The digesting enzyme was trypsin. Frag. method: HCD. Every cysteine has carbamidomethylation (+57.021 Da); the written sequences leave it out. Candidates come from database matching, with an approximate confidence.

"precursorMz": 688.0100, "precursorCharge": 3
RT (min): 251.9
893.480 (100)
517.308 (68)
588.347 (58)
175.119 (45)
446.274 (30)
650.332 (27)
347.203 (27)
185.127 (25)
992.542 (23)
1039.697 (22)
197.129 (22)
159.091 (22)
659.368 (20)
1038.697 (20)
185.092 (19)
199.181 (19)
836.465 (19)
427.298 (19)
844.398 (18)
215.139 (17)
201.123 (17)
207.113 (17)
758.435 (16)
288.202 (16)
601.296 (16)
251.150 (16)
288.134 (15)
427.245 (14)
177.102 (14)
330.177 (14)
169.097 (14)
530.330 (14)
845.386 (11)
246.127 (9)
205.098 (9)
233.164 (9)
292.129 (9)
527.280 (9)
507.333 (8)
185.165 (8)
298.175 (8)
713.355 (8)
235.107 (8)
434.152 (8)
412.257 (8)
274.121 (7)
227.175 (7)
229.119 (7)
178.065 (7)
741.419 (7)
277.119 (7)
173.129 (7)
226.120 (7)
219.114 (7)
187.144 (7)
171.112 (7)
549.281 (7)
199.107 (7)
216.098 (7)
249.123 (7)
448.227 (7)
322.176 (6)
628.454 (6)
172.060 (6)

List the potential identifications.
FSTTSLCCLVGFTAAVATR (confidence 0.99)

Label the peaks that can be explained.
* 175.119 = y1
* 207.113 = a2
* 235.107 = b2
* 330.177 = y3-NH3
* 347.203 = y3
* 434.152 = int. LCC
* 446.274 = y4
* 517.308 = y5
* 588.347 = y6
* 713.355 = y13 2+
* 836.465 = y8
* 893.480 = y9
* 992.542 = y10